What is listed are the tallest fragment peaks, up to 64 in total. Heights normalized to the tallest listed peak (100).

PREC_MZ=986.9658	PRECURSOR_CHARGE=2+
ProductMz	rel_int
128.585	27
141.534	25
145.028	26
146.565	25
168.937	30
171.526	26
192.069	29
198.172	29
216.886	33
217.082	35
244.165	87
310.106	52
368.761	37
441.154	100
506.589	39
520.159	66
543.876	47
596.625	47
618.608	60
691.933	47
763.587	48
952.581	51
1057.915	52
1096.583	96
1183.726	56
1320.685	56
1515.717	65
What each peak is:
y2	244.165
y10	1096.583
b2	217.082
Rank 1: SELESTDDGPEEVVEIPK
Confidence: 0.60
Other possibilities: another sequence or form (prob. 0.40)

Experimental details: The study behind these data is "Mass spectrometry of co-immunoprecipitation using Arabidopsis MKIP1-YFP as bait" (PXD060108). Sample from Arabidopsis thaliana. Co-immunoprecipitation with anti-YFP beads coupled to shotgun proteomics was used to identify proteins bound to the plastid protein MKIP1 in Arabidopsis lines expressing MKIP1-YFP, with untransformed wild-type (Col-0) plants as controls. Three independent experiments with multiple replicate plants were analysed separately. The sample: strain: Col-0; extract: anti-YFP co-immunoprecipitate. Peptides were generated by digestion with trypsin. For these measurements the instrument was Q Exactive. Processing: isotope clusters collapsed and converted to charge 1; other peaks left as measured.